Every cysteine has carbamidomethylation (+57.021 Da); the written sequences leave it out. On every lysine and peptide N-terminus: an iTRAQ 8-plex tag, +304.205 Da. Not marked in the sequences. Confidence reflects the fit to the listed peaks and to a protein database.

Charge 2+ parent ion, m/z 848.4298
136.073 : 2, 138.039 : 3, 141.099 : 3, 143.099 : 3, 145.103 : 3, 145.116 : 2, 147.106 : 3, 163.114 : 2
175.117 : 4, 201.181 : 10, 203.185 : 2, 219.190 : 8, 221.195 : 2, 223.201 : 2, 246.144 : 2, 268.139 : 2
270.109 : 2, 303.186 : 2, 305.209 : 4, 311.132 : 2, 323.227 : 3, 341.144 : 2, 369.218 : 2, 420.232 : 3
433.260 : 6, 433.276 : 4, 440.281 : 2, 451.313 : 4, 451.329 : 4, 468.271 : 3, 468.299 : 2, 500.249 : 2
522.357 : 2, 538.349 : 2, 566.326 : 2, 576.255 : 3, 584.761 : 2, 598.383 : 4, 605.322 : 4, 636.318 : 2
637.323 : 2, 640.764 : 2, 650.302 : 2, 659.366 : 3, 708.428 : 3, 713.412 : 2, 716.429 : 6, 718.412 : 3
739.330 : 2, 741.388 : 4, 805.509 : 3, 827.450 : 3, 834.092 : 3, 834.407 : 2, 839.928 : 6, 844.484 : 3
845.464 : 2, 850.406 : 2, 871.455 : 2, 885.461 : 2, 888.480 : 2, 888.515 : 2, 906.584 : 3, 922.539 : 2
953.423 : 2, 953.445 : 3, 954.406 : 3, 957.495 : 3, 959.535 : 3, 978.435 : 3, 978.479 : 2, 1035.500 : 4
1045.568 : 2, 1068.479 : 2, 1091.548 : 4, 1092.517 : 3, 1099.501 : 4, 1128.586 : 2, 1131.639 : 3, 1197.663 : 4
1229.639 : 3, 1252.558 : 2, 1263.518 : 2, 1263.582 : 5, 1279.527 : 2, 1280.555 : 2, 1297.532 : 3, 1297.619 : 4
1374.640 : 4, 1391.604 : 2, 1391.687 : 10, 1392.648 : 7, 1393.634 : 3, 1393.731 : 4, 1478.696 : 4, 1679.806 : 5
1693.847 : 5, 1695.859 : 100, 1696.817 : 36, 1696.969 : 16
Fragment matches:
175.117  y1 +R
978.435  y8
1091.548  y9 +I
1263.582  y11 +GD
433.276  b1 +Q
605.322  b3 +GD
718.412  b4 +I
978.479  b6 +EM
1035.500  b7 +G
839.928  precursor-NH3++
Candidate: QGDIEMGMQVQR (probable, 90%)
Mods: only the fixed ones; Matched intensity: 9%; Cleavages seen: 6 of 11; Observed mass: 1694.845 Da; Residues whose order the peaks leave open: G2-D3, E5-M6, M8-Q11

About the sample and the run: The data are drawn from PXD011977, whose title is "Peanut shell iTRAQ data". This sample is of Arachis hypogaea origin. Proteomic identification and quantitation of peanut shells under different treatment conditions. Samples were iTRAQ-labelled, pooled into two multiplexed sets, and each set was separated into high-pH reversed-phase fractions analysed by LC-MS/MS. Conditions of this sample: run type: fraction series; material: shell; extract: high-pH reversed-phase peptide fraction; itraq channels: mixed treatment conditions. Protein cleavage by trypsin. These spectra were measured on TripleTOF 5600.